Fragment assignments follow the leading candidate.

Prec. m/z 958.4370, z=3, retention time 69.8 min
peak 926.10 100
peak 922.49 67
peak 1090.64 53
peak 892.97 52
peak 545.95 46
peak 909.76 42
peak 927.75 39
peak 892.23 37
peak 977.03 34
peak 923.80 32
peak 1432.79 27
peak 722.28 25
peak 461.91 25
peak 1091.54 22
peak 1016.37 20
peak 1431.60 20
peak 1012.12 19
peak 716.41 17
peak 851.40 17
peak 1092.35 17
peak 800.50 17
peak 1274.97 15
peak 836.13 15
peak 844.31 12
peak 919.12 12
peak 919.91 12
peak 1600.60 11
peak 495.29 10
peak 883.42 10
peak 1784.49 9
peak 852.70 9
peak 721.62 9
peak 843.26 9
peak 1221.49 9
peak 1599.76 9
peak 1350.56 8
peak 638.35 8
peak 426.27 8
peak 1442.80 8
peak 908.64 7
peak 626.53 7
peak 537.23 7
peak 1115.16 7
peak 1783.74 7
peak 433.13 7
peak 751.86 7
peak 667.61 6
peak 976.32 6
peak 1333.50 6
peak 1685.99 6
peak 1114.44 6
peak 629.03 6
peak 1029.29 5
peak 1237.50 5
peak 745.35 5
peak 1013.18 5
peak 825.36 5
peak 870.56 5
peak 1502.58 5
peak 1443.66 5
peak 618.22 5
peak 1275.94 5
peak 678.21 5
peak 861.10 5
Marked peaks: b7(2+) at 426.27; y3 at 433.13; b8(2+) at 461.91; b3 at 495.29; b10(2+) at 545.95; y12(2+) at 716.41; b14(2+) at 722.28; y6-H3PO4 at 745.35; y14(2+) at 800.50; y6-H2O at 825.36; b16(2+) at 836.13; y6 at 843.26; y15(2+) or y7-H3PO4 at 844.31; b7 at 851.40; b17-H2O(2+) at 870.56; y16-H2O(2+) at 883.42; y16(2+) at 892.23; y17-H2O(2+) at 919.12; b8 at 922.49; precursor-H3PO4(3+) at 926.10; y17(2+) or y18-H3PO4(2+) at 927.75; y18(2+) at 976.32; y19(2+) at 1012.12; b20(2+) at 1016.37; y8 at 1029.29; b10 at 1090.64; b10 iso1 at 1091.54; b22-H3PO4(2+) at 1114.44; b23(2+) at 1221.49; y12-H3PO4 at 1333.50; b25(2+) at 1350.56; y12 at 1431.60; b14 at 1442.80; b14 iso1 at 1443.66; y13 at 1502.58; y14 at 1599.76; y16 at 1783.74
Peptide: [+229.1629]-GHAPSTAAPAPSPAPMSSSVQS[+79.9663]DEER
Certainty: leaning
Other candidates: [+229.1629]-GHAPSTAAPAPSPAPMS[+79.9663]SSVQSDEER (doubtful); [+229.1629]-GHAPSTAAPAPSPAPMSSS[+79.9663]VQSDEER (doubtful)
The fragments leave the site open.
Taxon: Mus musculus

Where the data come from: Sampled organism(s): Mus musculus. Sample details: material: striatum; treatment: L-DOPA; extract: phosphopeptide enrichment (Fe-NTA). The digestion used trypsin. Acquisition: CID on Orbitrap Fusion. Low-resolution MS/MS; allow 0.5 m/z on fragment masses.